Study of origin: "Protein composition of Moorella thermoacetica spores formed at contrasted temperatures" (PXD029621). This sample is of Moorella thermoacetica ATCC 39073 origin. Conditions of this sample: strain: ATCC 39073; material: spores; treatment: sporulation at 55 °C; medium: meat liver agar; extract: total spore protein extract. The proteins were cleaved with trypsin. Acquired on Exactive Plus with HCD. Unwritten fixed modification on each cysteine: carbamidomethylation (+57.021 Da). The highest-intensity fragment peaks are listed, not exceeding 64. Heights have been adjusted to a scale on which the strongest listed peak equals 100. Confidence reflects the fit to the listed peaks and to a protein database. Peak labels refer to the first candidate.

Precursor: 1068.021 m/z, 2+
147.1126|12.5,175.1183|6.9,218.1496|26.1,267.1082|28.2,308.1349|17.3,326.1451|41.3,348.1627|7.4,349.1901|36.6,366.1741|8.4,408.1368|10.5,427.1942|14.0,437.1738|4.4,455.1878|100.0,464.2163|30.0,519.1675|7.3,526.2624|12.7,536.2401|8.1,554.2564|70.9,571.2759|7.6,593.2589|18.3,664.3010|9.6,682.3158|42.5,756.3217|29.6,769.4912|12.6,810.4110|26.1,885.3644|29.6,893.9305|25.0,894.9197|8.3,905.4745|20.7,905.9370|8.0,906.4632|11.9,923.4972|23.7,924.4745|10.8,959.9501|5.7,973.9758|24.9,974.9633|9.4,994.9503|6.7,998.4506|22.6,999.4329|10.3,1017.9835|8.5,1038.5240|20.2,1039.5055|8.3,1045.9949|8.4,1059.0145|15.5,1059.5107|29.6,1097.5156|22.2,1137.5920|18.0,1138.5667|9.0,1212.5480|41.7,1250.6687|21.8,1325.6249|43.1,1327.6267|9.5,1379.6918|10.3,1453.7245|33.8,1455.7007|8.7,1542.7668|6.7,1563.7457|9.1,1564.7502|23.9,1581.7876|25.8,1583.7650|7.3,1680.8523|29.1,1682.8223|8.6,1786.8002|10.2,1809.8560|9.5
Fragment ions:
147.1126,y1 +K
218.1496,y2 +A
349.1901,y3 +M
464.2163,y4 +D
593.2589,y5 +E
756.3217,y6 +Y
885.3644,y7 +E
998.4506,y8 +I
1097.5156,y9 +V
1212.5480,y10 +D
1325.6249,y11 +I
1453.7245,y12 +K
1581.7876,y13 +Q
1680.8523,y14 +V
973.9758,y16^2 +HE
326.1451,b3 +TSH
455.1878,b4 +E
554.2564,b5 +V
682.3158,b6 +Q
810.4110,b7 +K
923.4972,b8 +I
1038.5240,b9 +D
1137.5920,b10 +V
1250.6687,b11 +I
1542.7668,b13 +EY
893.9305,b15^2 +ED
1564.7502,y13-17
308.1349,b3-18
437.1738,b4-18
536.2401,b5-18
664.3010,b6-18
905.4745,b8-18
906.4632,b8-17
427.1942,a4
526.2624,a5
1059.0145,precursor-18^2
1059.5107,precursor-17^2
267.1082,internal-HE
366.1741,internal-HEV
408.1368,internal-YED
Top hit: TSHEVQKIDVIEYEDMAK
Certainty: 99%
Modified residues: none | Molecular formula: C92H147N23O33S | Explained intensity: 83% | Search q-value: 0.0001 | Protein: Pyruvate:ferredoxin oxidoreductase (Moth_0064, Q2RMD6) | Position in protein: 174-191 | Residues whose order the peaks leave open: T1-S2